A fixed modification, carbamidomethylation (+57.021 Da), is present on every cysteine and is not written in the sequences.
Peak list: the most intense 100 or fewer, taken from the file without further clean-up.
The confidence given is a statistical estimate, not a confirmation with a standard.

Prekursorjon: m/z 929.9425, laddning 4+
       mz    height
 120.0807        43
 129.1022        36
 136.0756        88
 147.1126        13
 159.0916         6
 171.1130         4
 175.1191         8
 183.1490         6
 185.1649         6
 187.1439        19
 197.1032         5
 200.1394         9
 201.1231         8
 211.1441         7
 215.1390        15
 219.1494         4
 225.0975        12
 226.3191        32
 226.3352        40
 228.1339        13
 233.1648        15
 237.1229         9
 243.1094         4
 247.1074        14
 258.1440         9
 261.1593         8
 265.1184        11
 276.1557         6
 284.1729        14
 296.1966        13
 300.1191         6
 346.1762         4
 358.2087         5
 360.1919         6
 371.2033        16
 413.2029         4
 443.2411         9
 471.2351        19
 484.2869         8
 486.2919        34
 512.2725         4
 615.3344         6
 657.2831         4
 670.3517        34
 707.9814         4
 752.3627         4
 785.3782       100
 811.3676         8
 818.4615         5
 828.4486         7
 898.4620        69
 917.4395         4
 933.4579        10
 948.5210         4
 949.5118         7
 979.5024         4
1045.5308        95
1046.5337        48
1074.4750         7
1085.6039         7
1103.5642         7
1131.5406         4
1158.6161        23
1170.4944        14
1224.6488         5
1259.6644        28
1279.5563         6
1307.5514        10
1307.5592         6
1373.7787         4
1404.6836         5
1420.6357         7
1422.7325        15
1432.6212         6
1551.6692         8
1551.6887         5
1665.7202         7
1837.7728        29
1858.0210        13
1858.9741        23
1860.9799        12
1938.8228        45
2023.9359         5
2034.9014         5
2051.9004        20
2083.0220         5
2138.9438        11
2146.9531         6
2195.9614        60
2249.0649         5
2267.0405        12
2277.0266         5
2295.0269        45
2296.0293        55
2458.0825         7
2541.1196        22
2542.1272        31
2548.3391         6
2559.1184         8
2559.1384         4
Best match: VFSHPQDCAQHLMNGDTLSGVYTIFLN(deam)GELSHK
How sure: 99%
Mods: deamidation on N27
Cleavages seen: 23 of 32
Order not shown by the fragments: V1-H4, P5-D7, C8-Q10, G15-D16, G28-E29
Fragment ions: 120.0807 is Imm-F, 129.1022 is y1-H2O, 136.0756 is Imm-Y, 147.1126 is y1, 187.1439 is int(TL-CO), 197.1032 is int(SH-CO), 201.1231 is int(LS), 215.1390 is int(TL), 219.1494 is a2, 225.0975 is int(SH), 233.1648 is int(IF-CO), 237.1229 is int(YT-CO), 247.1074 is int(YT-H2O), 258.1440 is int(LSG), 261.1593 is int(IF), 265.1184 is int(YT), 284.1729 is y2, 371.2033 is y3, 443.2411 is a4, 471.2351 is b4, 484.2869 is y4, 670.3517 is y6, 785.3782 is y7, 811.3676 is b7, 898.4620 is y8, 1045.5308 is y9, 1046.5337 is y9 iso1, 1158.6161 is y10, 1170.4944 is b10, 1259.6644 is y11, 1279.5563 is a11, 1307.5592 is b11, 1420.6357 is b12, 1422.7325 is y12, 1551.6887 is b13, 1665.7202 is b14, 1837.7728 is b16, 1938.8228 is b17, 2051.9004 is b18, 2138.9438 is b19, 2195.9614 is b20, 2267.0405 is a21, 2277.0266 is b21-H2O, 2295.0269 is b21, 2296.0293 is b21 iso1, 2458.0825 is b22, 2541.1196 is b23-H2O, 2542.1272 is b23-H2O iso1, 2559.1384 is b23

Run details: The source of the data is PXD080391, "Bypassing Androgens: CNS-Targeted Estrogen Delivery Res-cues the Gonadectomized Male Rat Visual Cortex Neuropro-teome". The sample was prepared from Rattus norvegicus. The study asks how androgen deprivation by orchiectomy changes the visual cortex proteome of male Brown Norway rats. It also tests whether brain-targeted estradiol delivery from DHED prodrug eye drops reverses these changes. The discovery comparison is intact (naive) versus orchiectomized rats, n=5 each; a second set compares orchiectomized rats given DHED or vehicle eye drops for 21 days. Sample conditions: strain: Brown Norway; material: visual cortex; treatment: orchiectomy. Enzyme: trypsin. The data come from Orbitrap Exploris 480.